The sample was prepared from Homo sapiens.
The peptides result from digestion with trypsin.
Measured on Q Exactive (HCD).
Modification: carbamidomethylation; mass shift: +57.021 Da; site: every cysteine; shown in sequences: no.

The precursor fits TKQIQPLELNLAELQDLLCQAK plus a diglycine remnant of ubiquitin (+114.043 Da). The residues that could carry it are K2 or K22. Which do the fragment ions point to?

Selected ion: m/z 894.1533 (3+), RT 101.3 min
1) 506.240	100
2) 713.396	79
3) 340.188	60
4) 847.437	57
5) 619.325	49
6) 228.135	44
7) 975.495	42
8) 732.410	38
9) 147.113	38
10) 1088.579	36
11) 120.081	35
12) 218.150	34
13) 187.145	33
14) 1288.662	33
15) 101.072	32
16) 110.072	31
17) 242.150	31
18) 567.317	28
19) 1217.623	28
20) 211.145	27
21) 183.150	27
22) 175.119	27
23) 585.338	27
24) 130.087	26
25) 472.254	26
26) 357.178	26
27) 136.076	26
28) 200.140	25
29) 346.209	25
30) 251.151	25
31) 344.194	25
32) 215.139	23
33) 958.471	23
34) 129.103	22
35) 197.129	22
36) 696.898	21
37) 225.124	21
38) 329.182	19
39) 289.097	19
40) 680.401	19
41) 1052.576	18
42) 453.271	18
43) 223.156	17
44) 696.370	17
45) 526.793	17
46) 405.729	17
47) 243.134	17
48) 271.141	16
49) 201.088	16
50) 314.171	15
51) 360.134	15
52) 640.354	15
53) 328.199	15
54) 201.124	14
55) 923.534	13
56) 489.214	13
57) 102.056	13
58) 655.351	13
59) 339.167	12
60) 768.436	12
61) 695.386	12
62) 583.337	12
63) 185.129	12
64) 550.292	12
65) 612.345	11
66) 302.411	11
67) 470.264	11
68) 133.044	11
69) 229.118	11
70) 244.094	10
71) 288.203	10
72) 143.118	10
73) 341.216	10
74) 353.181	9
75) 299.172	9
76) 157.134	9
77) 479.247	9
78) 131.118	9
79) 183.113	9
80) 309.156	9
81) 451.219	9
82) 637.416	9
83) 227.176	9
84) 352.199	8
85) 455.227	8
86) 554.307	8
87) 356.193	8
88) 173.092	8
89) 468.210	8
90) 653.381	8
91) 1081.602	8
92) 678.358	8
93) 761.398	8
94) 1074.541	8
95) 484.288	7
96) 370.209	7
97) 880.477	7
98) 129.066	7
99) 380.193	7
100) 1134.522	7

The assignment to K2 agrees with y4 at 506.240, b5 at 713.396 and y7 at 847.437, while the assignment to K22 does not. TK[GG]QIQPLELNLAELQDLLCQAK, with K2 as the site.

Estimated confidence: 99%
Peak identities:
101.072 → immonium Q
102.056 → immonium E
129.103 → y1-H2O
130.087 → y1-NH3
133.044 → immonium C(cam)
147.113 → y1
157.134 → internal LA-CO
173.092 → internal AE-CO
183.150 → internal PL-CO
185.129 → internal LA
200.140 → y2-H2O
201.088 → internal AE
201.124 → y2-NH3
211.145 → internal PL
215.139 → internal LE-CO
218.150 → y2
225.124 → internal LE-H2O
227.176 → internal LL
228.135 → internal LN
229.118 → internal DL
242.150 → internal QI
243.134 → internal LE
244.094 → internal QD
289.097 → internal CQ
299.172 → internal NLA
314.171 → internal LAE
328.199 → y3-H2O
329.182 → y3-NH3
339.167 → internal ELN-H2O
340.188 → internal PLE
344.194 → b2
346.209 → y3
357.178 → internal ELN
360.134 → internal CQA
370.209 → internal QIQ
405.729 → b6++
453.271 → internal PLEL
455.227 → b3-NH3
470.264 → internal LELN
472.254 → b3
479.247 → y8-H2O++
484.288 → internal K[GG]QI
489.214 → y4-NH3
506.240 → y4
526.793 → b8++
567.317 → internal PLELN
583.337 → b9++
585.338 → b4
612.345 → internal K[GG]QIQ
619.325 → y5
640.354 → b10++
680.401 → internal PLELNL
695.386 → b5-H2O
696.370 → b5-NH3
696.898 → b11++
713.396 → b5
732.410 → y6
847.437 → y7
923.534 → b7
958.471 → y8-NH3
975.495 → y8
1052.576 → b8
1088.579 → y9
1217.623 → y10
1288.662 → y11